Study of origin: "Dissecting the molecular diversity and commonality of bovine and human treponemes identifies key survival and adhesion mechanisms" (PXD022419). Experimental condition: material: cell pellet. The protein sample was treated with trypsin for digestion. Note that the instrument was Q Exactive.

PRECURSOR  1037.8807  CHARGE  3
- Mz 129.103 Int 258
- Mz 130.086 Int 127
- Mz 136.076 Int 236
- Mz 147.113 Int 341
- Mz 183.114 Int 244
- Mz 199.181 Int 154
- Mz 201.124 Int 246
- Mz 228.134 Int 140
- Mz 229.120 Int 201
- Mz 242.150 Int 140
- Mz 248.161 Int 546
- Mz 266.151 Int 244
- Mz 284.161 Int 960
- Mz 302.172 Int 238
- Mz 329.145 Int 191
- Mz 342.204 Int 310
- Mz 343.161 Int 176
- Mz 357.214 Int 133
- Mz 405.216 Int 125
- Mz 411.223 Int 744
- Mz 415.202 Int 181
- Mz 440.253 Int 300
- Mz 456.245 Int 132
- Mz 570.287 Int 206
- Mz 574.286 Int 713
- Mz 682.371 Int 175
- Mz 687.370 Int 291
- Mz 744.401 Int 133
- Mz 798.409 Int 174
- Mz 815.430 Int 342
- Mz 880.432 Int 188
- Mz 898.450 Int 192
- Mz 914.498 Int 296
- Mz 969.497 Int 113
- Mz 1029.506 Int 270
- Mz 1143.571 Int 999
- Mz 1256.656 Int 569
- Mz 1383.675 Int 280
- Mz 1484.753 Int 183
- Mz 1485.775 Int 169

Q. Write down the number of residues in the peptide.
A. It has 27 residues.

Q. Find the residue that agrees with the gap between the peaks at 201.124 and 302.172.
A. gap=101.048; residue=threonine (T); residue mass=101.048

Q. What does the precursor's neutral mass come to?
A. 3110.620 Da, found by subtracting 1.00728 from the m/z and multiplying the difference by 3.

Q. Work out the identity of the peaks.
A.
y1 +K 147.113
y2 +T 248.161
y3 +Y 411.223
y4 +Y 574.286
y5 +L 687.370
y6 +Q 815.430
y7 +V 914.498
y9 +ND 1143.571
y10 +I 1256.656
y12 +DL 1484.753
b2 +VT 201.124
b3 +T 302.172
b7 744.401
y1-H2O 129.103
y1-NH3 130.086
y6-NH3 798.409
b2-H2O 183.114
b3-H2O 284.161
b4-H2O 415.202
b13-H2O 1383.675
int. IN 228.134
int. ID 229.120
int. IQ 242.150
int. NDV 329.145
int. LID 342.204
int. IND 343.161
int. QLY 405.216
int. PTIQ 440.253
int. DLIN 456.245
imm Y 136.076

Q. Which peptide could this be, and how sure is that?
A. VTTMPTIQLEDTALIDLINDVQLYYTK
Est. probability: 99%